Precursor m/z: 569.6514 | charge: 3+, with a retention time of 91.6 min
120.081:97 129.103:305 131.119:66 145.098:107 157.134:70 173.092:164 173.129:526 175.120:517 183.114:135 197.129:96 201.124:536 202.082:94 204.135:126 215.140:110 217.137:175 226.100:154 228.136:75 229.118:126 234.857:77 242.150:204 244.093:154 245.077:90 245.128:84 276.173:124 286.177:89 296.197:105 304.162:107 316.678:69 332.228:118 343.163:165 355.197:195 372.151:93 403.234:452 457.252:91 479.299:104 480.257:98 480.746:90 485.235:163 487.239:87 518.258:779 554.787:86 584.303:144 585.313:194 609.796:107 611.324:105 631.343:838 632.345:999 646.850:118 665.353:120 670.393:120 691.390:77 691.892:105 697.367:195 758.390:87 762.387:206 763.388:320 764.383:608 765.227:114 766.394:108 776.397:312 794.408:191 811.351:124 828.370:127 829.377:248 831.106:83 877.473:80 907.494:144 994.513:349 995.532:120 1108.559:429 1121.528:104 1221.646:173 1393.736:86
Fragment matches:
204.135  y2 +GK
332.228  y3 +K
479.299  y4 +F
665.353  y6 +GE
794.408  y7 +T(fo)
907.494  y8 +L
994.513  y9 +S
1108.559  y10 +N
554.787  y10 2+
1221.646  y11 +L
611.324  y11 2+
646.850  y12 2+ +A
1393.736  y13 +T
697.367  y13 2+
201.124  b2 +LS
129.103  y1-H2O
776.397  y7-H2O
183.114  b2-H2O
296.197  b3-H2O
173.129  a2
286.177  ITA internal
120.081  Imm-F
Potential peptides:
  LSITALNSLT(fo)GEFKGK | 90%
Modified residues: formylation on T10
Monoisotopic mass: 1705.9251 Da
Error: +4.3 ppm
Share of listed intensity explained: 31%
Backbone bonds with an ion: 12 of 15
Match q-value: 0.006
Protein match: Creatine kinase M-type (CKM, A0A6J0T6F6)
Protein positions: 157-172
Precursor neutral mass: 1705.932 Da
Order not shown by the fragments: L1-S2, G11-E12, G15-K16

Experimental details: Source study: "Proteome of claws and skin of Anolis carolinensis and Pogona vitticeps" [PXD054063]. Organisms in this study: Anolis carolinensis and Pogona vitticeps. Recorded for this sample: material: back skin. Proteins were cut into peptides with trypsin. Mass spectrometer Orbitrap Exploris 480, fragmentation HCD.